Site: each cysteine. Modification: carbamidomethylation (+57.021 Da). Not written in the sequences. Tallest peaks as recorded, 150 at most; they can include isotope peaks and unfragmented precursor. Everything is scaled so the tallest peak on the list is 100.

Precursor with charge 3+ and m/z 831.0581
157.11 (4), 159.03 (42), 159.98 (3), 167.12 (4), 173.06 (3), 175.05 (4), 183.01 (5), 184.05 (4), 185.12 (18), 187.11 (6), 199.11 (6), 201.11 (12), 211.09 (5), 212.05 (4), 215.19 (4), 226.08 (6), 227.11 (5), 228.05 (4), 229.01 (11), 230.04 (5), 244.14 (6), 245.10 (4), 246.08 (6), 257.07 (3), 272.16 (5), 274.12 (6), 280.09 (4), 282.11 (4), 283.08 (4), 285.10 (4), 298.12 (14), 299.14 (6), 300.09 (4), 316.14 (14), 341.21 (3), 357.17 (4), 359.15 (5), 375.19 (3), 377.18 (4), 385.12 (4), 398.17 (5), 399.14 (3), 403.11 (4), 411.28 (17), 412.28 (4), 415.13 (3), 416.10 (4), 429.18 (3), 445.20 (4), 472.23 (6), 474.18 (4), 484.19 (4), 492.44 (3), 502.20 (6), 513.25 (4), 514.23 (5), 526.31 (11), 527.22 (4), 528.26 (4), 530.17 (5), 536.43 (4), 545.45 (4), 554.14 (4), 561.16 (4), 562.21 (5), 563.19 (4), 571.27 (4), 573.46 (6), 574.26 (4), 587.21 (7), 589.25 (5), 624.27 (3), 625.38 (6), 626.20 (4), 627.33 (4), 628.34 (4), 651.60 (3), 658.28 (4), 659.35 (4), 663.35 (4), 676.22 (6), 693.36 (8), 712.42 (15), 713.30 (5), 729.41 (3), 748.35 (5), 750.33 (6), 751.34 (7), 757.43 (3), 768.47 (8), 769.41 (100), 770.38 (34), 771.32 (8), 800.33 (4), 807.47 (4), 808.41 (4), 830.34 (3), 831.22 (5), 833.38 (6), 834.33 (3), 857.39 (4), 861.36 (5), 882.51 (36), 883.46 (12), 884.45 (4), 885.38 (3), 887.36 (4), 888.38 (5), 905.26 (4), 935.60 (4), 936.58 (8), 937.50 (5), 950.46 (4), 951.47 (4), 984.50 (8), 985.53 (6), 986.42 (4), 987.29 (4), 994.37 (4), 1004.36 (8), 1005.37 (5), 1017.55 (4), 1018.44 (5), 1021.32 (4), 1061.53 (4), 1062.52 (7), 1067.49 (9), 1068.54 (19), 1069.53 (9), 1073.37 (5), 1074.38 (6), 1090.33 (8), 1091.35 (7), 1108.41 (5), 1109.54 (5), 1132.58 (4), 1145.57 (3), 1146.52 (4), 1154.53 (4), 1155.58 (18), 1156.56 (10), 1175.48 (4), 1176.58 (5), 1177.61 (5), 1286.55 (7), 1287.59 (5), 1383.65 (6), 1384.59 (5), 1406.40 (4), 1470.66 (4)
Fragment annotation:
185.12	y1 +R[Label:13C(6)15N(4)]
298.12	y2 +L
411.28	y3 +I
526.31	y4 +D
625.38	y5 +V
712.42	y6 +S
769.41	y7 +G
882.51	y8 +I
1068.54	y9 +W
1155.58	y10 +S
1383.65	y12 +PM
1470.66	y13 +S
416.10	b3 +WDN
530.17	b4 +N
750.33	b6 +YG
1021.32	b9 +DGV
1108.41	b10 +S
398.17	b3-H2O
676.22	b5-NH3
1004.36	b9-NH3
1090.33	b10-H2O
274.12	a2
159.03	Imm-W
412.28	y3 13C
527.22	y4 13C
713.30	y6 13C
770.38	y7 13C
883.46	y8 13C
1005.37	b9-NH3 13C
1069.53	y9 13C
1156.56	y10 13C
1384.59	y12 13C
Peptide call: WDNNYGDGVSPMSWIGSVDILR[Label:13C(6)15N(4)] - 0.99
PTMs: a heavy SILAC label on R22
Calculated mass: 2490.1513 Da
Intensity explained: 45%
Bond coverage: 15 of 21
Protein match: Protein-glutamine gamma-glutamyltransferase 2 (TGM2, P21980)
Location: 241-262
Order not fixed by the main ion series: W1-N3, Y5-G6, D7-V9, P11-M12

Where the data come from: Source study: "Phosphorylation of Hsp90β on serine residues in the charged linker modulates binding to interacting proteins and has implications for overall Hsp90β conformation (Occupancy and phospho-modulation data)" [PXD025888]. The sample originates from Homo sapiens. The mass spectrometer was Orbitrap Fusion. Fragment m/z values are accurate only to about 0.5.